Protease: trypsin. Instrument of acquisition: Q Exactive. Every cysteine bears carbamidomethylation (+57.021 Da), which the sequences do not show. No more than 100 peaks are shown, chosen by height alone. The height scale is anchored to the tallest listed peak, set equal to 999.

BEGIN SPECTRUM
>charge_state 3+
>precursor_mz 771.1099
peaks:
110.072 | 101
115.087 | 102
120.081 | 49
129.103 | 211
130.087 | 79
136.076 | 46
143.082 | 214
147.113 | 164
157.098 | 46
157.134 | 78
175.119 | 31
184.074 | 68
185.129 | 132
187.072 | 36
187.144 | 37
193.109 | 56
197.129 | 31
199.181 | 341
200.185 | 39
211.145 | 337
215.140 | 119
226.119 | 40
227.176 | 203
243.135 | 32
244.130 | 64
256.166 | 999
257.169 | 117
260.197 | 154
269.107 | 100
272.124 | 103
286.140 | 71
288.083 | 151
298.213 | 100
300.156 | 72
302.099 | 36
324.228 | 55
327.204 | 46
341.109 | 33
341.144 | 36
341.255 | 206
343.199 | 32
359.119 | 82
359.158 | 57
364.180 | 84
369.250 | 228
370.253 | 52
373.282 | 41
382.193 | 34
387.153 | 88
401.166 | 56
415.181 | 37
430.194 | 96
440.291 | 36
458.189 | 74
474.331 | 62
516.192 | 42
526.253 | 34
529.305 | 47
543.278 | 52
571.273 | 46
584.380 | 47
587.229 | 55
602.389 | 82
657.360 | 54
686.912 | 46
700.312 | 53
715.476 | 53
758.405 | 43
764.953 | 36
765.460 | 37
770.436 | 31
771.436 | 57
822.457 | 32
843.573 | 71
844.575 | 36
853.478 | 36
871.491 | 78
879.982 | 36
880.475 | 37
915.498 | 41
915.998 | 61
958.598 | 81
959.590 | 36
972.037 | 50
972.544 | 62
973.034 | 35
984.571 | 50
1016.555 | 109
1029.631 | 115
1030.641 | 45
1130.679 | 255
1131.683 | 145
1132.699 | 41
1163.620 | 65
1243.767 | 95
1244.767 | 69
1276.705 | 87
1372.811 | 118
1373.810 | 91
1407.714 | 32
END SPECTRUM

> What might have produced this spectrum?
AALILADDGVEITADKIQTIIK
Reliability: 99%

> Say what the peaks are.
256.166: b3
1130.679: y10
369.250: b4
143.082: b2
129.103: y1-H2O
341.255: a4
147.113: y1
260.197: y2
288.083: DDG internal
1131.683: y10 isotope
1372.811: y12
257.169: b3 isotope
1029.631: y9
272.124: DGV internal
115.087: a2
298.213: ALI internal
1243.767: y11
1373.810: y12 isotope
387.153: DDGV internal
602.389: y5
359.119: ADDG internal
958.598: y8
130.087: y1-NH3
300.156: LAD internal
286.140: GVE internal
843.573: y7
1244.767: y11 isotope
1163.620: b12-H2O
474.331: y4
972.544: y18²⁺ isotope
915.998: y17²⁺ isotope
401.166: DGVE internal
715.476: y6
370.253: b4 isotope
972.037: y18²⁺
584.380: y5-H2O
686.912: y12²⁺
1030.641: y9 isotope
915.498: y17²⁺
373.282: y3
187.144: y3²⁺
415.181: LADD internal
765.460: y14²⁺ isotope
844.575: y7 isotope
879.982: y16²⁺
302.099: ADD internal
764.953: y14²⁺
822.457: y15²⁺
343.199: IQT internal

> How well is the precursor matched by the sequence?
Error +1.4 ppm vs. calculated m/z 771.1088.

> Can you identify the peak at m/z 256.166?
That peak, m/z 256.166, is b3: the first 3 residues (AAL), charge 1+.

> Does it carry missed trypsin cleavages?
1: after K16.

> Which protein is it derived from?
Large ribosomal subunit protein P1 (NCU08960, Q7S796), residues 11 to 32.